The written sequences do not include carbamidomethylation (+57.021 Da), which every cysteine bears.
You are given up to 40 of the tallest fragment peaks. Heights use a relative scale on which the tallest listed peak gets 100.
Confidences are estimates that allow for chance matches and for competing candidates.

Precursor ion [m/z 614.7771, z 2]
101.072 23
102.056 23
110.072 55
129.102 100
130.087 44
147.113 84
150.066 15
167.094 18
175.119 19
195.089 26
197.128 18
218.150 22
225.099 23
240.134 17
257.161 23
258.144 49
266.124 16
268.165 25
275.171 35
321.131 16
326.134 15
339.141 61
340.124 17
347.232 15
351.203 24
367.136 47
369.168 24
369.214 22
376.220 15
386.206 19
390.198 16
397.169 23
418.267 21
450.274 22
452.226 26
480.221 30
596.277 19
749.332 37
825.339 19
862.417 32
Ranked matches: {"GDGHLTEDEQK": "99%"}
PTMs: none; Molecular formula: C49H77N15O22; Monoisotopic mass: 1227.5368 Da; Share of listed intensity explained: 61%; Bonds covered: 5 of 10; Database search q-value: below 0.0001; Source protein: U5 small nuclear ribonucleoprotein 200 kDa helicase (snrp-200, Q9U2G0); Protein positions: 240-250
Peaks accounted for: 147.113 [y1]; 275.171 [y2]; 749.332 [y6]; 862.417 [y7]; 367.136 [b4]; 480.221 [b5]; 825.339 [b8]; 129.102 [y1-H2O]; 130.087 [y1-NH3]; 257.161 [y2-H2O]; 258.144 [y2-NH3]; 386.206 [y3-H2O]; 339.141 [a4]; 452.226 [a5]; 101.072 [Q immonium]; 102.056 [E immonium]; 110.072 [H immonium]

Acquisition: The study's record names Caenorhabditis elegans and Homo sapiens. The proteins had been digested by trypsin. These are HCD spectra acquired on Q Exactive HF.